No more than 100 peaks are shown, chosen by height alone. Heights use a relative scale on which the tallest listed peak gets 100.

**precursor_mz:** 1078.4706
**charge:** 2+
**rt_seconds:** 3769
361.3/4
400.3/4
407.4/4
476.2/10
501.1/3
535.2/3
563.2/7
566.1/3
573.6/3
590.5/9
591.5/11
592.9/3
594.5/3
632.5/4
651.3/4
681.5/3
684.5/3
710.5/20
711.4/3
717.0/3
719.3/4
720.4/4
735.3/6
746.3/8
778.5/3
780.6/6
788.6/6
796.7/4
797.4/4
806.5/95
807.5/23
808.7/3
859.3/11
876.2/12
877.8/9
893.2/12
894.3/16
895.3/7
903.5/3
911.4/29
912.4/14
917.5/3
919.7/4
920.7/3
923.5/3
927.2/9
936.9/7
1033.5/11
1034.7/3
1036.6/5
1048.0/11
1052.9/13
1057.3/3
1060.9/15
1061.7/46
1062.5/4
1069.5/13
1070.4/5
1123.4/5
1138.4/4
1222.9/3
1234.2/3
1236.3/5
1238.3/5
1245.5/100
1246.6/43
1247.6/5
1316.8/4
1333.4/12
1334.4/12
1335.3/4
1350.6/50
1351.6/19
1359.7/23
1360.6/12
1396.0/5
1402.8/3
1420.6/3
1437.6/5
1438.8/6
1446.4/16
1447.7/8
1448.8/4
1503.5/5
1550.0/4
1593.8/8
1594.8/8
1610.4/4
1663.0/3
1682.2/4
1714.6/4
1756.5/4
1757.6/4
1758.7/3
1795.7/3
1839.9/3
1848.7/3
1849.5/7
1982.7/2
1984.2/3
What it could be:
* VWNYFSNPDNISENDADR: firm
Formula: C93H130N26O34 | Mass error: +1.1 ppm | Source protein: Leucine--tRNA ligase (leuS, A0A1M6BID4) | Residues: 636-653 | Protein's organism: Butyrivibrio fibrisolvens | Measured neutral mass: 2154.927 Da
Marked peaks:
361.3 → y3
400.3 → b3
476.2 → y4
535.2 → a4
563.2 → b4
590.5 → y5
710.5 → b5
711.4 → b5+i
719.3 → y6
797.4 → b6
806.5 → y7
807.5 → y7+i
893.2 → b7-18
894.3 → b7-17
895.3 → b7-17+i
911.4 → b7
912.4 → b7+i
927.2 → y16-18^2
1033.5 → y9
1034.7 → y9+i
1069.5 → precursor-18^2
1123.4 → b9
1245.5 → y11
1246.6 → y11+i
1333.4 → b11-17
1334.4 → b11-17+i
1350.6 → b11
1351.6 → b11+i
1359.7 → y12
1360.6 → y12+i
1420.6 → b12-17
1437.6 → b12
1446.4 → y13
1593.8 → y14
1594.8 → y14+i
1795.7 → b15

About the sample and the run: Pellets sonicated, supernatant proteins enriched with StrataClean beads; SDS-PAGE lanes cut and in-gel digested (pairwise pellets: S-Trap plus basic pH RP fractionation). C18 nanoLC 100 min gradient, CID on LTQ Orbitrap, Orbitrap Velos Pro or Orbitrap Elite. The protein sample was treated with trypsin for digestion. Fragmented using CID. Fragments were measured at unit resolution, so match them within 0.5 m/z.